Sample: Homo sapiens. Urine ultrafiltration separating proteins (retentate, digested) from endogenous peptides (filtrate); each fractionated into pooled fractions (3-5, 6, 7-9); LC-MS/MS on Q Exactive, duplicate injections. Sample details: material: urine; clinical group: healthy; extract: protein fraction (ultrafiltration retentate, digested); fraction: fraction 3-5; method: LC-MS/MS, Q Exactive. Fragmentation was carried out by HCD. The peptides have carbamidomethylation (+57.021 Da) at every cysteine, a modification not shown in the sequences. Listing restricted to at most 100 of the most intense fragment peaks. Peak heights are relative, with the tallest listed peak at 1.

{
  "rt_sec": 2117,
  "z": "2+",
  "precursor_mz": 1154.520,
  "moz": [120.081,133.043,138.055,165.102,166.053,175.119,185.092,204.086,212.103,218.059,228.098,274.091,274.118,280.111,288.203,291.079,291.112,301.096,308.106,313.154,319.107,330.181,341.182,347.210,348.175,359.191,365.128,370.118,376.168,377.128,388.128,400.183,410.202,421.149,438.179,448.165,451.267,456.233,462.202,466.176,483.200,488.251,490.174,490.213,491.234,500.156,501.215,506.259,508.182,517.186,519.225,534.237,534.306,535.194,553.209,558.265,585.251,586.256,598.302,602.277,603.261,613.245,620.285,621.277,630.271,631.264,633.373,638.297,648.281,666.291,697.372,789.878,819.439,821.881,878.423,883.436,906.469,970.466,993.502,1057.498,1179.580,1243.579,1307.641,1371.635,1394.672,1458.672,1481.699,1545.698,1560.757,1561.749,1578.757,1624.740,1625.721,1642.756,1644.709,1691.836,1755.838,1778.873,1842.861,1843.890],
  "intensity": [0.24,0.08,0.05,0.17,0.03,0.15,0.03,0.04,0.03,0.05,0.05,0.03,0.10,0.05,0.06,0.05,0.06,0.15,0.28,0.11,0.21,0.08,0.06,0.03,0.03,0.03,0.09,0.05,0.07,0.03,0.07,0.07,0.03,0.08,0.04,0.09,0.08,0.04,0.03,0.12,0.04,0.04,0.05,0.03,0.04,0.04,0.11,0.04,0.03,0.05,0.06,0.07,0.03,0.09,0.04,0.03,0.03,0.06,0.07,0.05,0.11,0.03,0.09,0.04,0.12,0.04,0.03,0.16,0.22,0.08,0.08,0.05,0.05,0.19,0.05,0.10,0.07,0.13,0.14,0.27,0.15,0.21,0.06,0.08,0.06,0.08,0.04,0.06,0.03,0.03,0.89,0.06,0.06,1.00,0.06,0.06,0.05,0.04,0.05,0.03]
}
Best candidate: FCGTSLPSSQWSSGEVM[+15.9949]YLR (prob. 99%)
Molecular formula: C100H150N26O33S2
Intensity explained: 72%
From protein: Cubilin (CUBN, O60494)
Protein's organism: Homo sapiens
Precursor neutral mass: 2307.025 Da
Order not fixed by the main ion series: F1-C2, G14-E15
Explained peaks: F immonium 120.081 | C(cam) immonium 133.043 | y1 175.119 | int. PS 185.092 | int. CG 218.059 | int. WS 274.118 | a2 280.111 | y2 288.203 | int. CGT-H2O 301.096 | b2 308.106 | int. CGT 319.107 | int. GTSL 359.191 | b3 365.128 | int. PSSQ 400.183 | a4 438.179 | b4-H2O 448.165 | y3 451.267 | b4 466.176 | y4-CH4SO 534.306 | b5-H2O 535.194 | b5 553.209 | y4 598.302 | y5-CH4SO 633.373 | a6 638.297 | b6-H2O 648.281 | b6 666.291 | y5 697.372 | y14-CH4SO++ 789.878 | y7-CH4SO 819.439 | y14++ 821.881 | y15++ 878.423 | y7 883.436 | y8-CH4SO 906.469 | y8 970.466 | y9-CH4SO 993.502 | y9 1057.498 | y10-CH4SO 1179.580 | y10 1243.579 | y11-CH4SO 1307.641 | y11 1371.635 | y12-CH4SO 1394.672 | y12 1458.672 | y13-CH4SO 1481.699 | y13 1545.698 | y14-CH4SO 1578.757 | y14-H2O 1624.740 | y14-NH3 1625.721 | y14 1642.756 | y15-CH4SO 1691.836 | y15 1755.838 | y16-CH4SO 1778.873 | y16 1842.861